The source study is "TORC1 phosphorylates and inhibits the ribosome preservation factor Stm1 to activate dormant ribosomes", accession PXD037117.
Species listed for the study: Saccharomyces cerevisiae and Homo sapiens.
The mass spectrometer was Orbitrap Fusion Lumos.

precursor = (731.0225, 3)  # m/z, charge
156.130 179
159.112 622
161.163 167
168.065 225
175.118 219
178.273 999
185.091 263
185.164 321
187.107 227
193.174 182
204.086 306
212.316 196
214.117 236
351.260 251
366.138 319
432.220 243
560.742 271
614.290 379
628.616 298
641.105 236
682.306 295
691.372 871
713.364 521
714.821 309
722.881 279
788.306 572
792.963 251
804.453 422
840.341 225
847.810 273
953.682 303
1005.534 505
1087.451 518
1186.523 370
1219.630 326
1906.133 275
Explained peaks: nothing assigned
Peptide: none found